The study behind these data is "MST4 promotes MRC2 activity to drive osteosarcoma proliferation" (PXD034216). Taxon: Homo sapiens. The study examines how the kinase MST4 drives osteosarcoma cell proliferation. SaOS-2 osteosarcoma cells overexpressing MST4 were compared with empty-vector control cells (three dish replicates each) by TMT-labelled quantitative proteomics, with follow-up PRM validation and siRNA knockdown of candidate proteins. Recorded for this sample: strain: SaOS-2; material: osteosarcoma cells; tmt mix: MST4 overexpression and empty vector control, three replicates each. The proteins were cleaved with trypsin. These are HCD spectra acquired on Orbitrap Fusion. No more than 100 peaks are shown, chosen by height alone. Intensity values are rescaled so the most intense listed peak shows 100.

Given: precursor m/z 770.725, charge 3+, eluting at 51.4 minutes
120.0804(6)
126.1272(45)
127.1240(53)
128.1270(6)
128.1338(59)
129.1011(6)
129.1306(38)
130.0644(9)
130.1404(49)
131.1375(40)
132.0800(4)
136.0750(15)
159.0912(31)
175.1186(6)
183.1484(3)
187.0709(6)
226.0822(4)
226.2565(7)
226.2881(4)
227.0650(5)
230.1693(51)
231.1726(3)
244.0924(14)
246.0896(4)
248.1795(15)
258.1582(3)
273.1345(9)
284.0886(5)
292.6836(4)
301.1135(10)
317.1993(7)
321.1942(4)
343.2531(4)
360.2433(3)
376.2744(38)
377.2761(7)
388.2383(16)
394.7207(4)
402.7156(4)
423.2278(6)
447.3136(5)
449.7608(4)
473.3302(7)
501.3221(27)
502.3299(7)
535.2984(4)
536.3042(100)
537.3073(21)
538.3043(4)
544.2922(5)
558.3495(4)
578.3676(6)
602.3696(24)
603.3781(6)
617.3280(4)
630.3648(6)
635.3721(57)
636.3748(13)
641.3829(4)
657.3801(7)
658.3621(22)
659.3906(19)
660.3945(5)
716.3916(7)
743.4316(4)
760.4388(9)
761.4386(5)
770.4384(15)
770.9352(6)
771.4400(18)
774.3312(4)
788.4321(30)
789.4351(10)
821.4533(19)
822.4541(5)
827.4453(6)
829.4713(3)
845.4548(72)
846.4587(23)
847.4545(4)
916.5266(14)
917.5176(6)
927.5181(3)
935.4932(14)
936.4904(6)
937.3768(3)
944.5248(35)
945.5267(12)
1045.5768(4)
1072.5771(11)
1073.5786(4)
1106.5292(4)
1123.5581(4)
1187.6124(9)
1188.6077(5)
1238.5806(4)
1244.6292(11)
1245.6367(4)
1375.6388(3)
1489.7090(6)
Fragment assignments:
* 376.2744 = y(1)
* 536.3042 = y(2)
* 635.3721 = y(3)
* 821.4533 = y(4)
* 935.4932 = y(5)
* 1123.5581 = y(7)
* 1238.5806 = y(8)
* 317.1993 = b(1)
* 388.2383 = b(2)
* 501.3221 = b(3)
* 602.3696 = b(4)
* 659.3906 = b(5)
* 788.4321 = b(6)
* 845.4548 = b(7)
* 944.5248 = b(8)
* 1072.5771 = b(9)
* 1187.6124 = b(10)
* 1244.6292 = b(11)
* 1489.7090 = b(13)
* 402.7156 = y(4)-NH3 2+
* 1106.5292 = y(7)-NH3
* 641.3829 = b(5)-H2O
* 827.4453 = b(7)-H2O
* 360.2433 = a(2)
* 473.3302 = a(3)
* 760.4388 = a(6)
* 916.5266 = a(8)
* 187.0709 = int(GE)
* 244.0924 = int(QD)
* 246.0896 = int(MN)
* 301.1135 = int(QDG)
* 159.0912 = immonium W
* 230.1693 = whole tag
* 126.1272 = reporter
* 127.1240 = reporter
* 128.1270 = reporter
* 128.1338 = reporter
* 129.1306 = reporter
* 130.1404 = reporter
* 131.1375 = reporter
* 231.1726 = whole tag iso1
* 377.2761 = y(1) iso1
* 502.3299 = b(3) iso1
* 537.3073 = y(2) iso1
* 603.3781 = b(4) iso1
* 636.3748 = y(3) iso1
* 660.3945 = b(5) iso1
* 761.4386 = a(6) iso1
* 789.4351 = b(6) iso1
* 822.4541 = y(4) iso1
* 846.4587 = b(7) iso1
* 847.4545 = b(7) iso2
* 936.4904 = y(5) iso1
* 945.5267 = b(8) iso1
* 1073.5786 = b(9) iso1
* 1188.6077 = b(10) iso1
* 1245.6367 = b(11) iso1
Peptide: [TMT6plex]-SALTGEGVQDGMNWVC[Carbamidomethyl]K[TMT6plex] - 99%
Elemental formula: C93[13C]8H162N24[15N]2O31S2
Calculated monoisotopic mass: 2309.1550 Da
Explained intensity: 80%
Observed mass: 2309.153 Da